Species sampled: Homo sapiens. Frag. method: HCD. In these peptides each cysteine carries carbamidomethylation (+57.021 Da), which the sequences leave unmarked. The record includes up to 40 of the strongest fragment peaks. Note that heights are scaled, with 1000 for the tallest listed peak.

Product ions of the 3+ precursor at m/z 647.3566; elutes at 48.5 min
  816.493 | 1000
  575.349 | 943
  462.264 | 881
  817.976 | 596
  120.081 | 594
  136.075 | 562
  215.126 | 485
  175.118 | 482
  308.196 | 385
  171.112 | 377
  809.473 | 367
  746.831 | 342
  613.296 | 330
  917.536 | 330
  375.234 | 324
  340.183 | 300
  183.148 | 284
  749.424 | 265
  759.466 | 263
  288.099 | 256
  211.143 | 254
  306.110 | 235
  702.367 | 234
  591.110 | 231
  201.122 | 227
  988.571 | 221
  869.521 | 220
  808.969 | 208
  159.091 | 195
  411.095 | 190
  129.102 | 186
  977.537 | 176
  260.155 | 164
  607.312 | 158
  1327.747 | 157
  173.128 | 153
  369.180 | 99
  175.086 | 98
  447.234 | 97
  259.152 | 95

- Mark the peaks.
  [(175.118, "y1 +R"), (375.234, "y3 +SL"), (462.264, "y4 +S"), (575.349, "y5 +L"), (759.466, "y7 +LA"), (816.493, "y8 +G"), (917.536, "y9 +T"), (988.571, "y10 +A"), (1327.747, "y13 +PLE"), (817.976, "y16^2+ +PPL"), (306.110, "b3 +GTM(+15.99)"), (613.296, "b6 +PPL"), (808.969, "y16-18^2+"), (288.099, "b3-18"), (171.112, "GL internal"), (173.128, "LS-28 internal"), (183.148, "PL-28 internal"), (201.122, "LS internal"), (211.143, "PL internal"), (308.196, "PPL internal"), (340.183, "PLE internal"), (809.473, "y16-18^2+ iso1")]

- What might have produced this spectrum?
  GTM(+15.99)PPLPLEATGLALSSLR (confidence 99%)

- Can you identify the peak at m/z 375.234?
  The peak at m/z 375.234 is assigned to y3, which represents the last 3 residues (SLR), charge 1+.

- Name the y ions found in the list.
  y1, y3, y4, y5, y7, y8, y9, y10, y13 and y16.